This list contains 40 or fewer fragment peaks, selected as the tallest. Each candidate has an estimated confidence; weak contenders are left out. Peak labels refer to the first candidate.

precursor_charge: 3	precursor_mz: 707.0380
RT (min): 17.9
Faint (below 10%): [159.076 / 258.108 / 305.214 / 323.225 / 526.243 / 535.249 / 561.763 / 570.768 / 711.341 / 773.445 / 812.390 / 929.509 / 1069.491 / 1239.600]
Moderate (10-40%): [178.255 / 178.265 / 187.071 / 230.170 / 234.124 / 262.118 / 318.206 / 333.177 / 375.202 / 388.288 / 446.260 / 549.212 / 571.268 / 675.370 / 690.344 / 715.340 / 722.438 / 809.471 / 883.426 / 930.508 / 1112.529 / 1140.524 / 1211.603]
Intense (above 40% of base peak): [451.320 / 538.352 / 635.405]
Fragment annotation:
- y1+, 451.320
- y2+, 538.352
- y3+, 635.405
- y3++, 318.206
- y4+, 722.438
- y5+, 809.471
- b2+, 187.071
- b3+, 258.108
- b7+, 715.340
- b8+, 812.390
- b11+, 1069.491
- b11++, 535.249
- b12+, 1140.524
- b12++, 570.768
- b13+, 1239.600
- b11-H2O++, 526.243
- b12-H2O++, 561.763
- a2+, 159.076
- a12+, 1112.529
- a13+, 1211.603
- tag ion, 305.214
- b12++ 13C, 571.268
Leading candidate: GEATAERPGEAAVASSPSK[+304.2071]
Confidence in the match: 99%
Modified residues: a TMTpro tag on K19; Calculated mass: 2118.0878 Da; Error: +2.1 ppm; Matched intensity: 65%; From protein: Myristoylated alanine-rich C-kinase substrate (Marcks, P26645); Protein positions: 12-30; Neutral mass: 2118.092 Da; Stretches of unproven order: G1-E2, T4-R7, G9-A11

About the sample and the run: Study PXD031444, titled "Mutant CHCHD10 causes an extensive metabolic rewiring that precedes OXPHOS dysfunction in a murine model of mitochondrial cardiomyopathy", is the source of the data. Origin (species): Mus musculus. Conditions of this sample: material: heart. Enzyme used for proteolysis: trypsin. MS/MS on Orbitrap Fusion Lumos, fragmentation by HCD.